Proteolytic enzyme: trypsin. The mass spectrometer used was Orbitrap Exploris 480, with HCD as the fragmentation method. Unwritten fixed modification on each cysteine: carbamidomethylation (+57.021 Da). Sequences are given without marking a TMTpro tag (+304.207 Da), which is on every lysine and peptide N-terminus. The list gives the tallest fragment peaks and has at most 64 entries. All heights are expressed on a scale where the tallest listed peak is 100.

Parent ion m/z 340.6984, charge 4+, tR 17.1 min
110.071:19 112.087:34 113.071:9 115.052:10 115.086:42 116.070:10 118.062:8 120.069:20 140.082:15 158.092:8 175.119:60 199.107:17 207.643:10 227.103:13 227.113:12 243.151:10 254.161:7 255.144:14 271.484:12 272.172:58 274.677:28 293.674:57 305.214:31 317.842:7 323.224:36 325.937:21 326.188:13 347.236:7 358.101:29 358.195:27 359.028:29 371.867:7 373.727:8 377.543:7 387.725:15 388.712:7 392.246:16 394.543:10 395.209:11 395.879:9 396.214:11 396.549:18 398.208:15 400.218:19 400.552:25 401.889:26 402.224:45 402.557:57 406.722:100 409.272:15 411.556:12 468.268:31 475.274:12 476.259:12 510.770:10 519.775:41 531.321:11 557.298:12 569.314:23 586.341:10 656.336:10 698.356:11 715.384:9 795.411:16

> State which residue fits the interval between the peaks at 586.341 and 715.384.
For a gap of 129.043, the match is glutamate (E), with residue mass 129.043.

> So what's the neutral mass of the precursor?
Subtract 1.00728 from the m/z and multiply the result by 4: 1358.764 Da.

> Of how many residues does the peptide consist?
Residue count: 9.

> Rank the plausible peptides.
1) SRPETGRPR (confidence 99%)

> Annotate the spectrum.
* 112.087 = imm R-NH3
* 158.092 = y1-NH3
* 175.119 = y1
* 199.107 = int PE-CO
* 227.103 = int PE
* 243.151 = y4++
* 254.161 = y2-H2O
* 255.144 = y2-NH3
* 271.484 = y7+++
* 272.172 = y2
* 274.677 = b2++
* 293.674 = y5++
* 305.214 = cleaved tag
* 358.195 = y6++
* 387.725 = b4++
* 392.246 = b1
* 398.208 = y7-NH3++
* 406.722 = y7++
* 468.268 = y4-NH3
* 476.259 = y8-NH3++
* 531.321 = b2-NH3
* 569.314 = y5-NH3
* 586.341 = y5
* 698.356 = y6-NH3
* 715.384 = y6
* 795.411 = y7-NH3

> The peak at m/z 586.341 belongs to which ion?
The ion y5 accounts for m/z 586.341: the last 5 residues (TGRPR), charge 1+.